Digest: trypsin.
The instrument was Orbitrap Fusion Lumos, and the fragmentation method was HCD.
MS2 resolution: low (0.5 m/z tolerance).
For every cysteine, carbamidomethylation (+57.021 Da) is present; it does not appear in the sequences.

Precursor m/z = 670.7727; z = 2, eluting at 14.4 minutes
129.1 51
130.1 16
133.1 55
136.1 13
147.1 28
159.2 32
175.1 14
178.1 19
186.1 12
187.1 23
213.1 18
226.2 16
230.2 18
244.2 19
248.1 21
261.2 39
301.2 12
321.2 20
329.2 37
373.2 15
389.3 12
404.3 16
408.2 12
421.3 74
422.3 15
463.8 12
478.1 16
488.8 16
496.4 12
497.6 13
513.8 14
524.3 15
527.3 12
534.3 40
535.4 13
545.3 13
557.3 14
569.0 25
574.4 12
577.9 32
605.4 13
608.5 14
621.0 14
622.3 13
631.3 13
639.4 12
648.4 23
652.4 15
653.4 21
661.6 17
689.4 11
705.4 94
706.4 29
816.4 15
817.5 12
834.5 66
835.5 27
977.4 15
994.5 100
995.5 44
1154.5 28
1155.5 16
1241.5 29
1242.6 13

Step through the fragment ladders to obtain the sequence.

The neutral mass calculated from the precursor m/z 670.7727 and charge 2+ is 1339.531 Da.

y ladder, read from the C-terminal end, beginning with water plus a proton (19.018):
y1 147.1: +128.1 = K/Q
y2 261.2: +114.1 = N
y3 421.3: +160.1 = C(+57.02)
y4 534.3: +113.0 = L/I
y5 648.4: +114.1 = N
y6 705.4: +57.0 = G
y7 834.5: +129.1 = E
y8 994.5: +160.0 = C(+57.02)
y9 1154.5: +160.0 = C(+57.02)
y10 1241.5: +87.0 = S
Spacing between the final y ion and MH+: 99.0 = V

Spectrum assigned to VSCCEGNLCNK (calc. 1339.532 Da). The mass differences alone cannot distinguish L from I or K from Q.

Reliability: high, 99%
Peak annotations:
* 129.1 = y1-18
* 147.1 = y1
* 159.2 = a2
* 187.1 = b2
* 244.2 = y2-17
* 261.2 = y2
* 329.2 = b3-18
* 404.3 = y3-17
* 421.3 = y3
* 422.3 = y3+i
* 534.3 = y4
* 535.4 = y4+i
* 577.9 = y9^2
* 631.3 = y5-17
* 648.4 = y5
* 705.4 = y6
* 706.4 = y6+i
* 816.4 = y7-18
* 834.5 = y7
* 835.5 = y7+i
* 977.4 = y8-17
* 994.5 = y8
* 995.5 = y8+i
* 1154.5 = y9
* 1155.5 = y9+i
* 1241.5 = y10
* 1242.6 = y10+i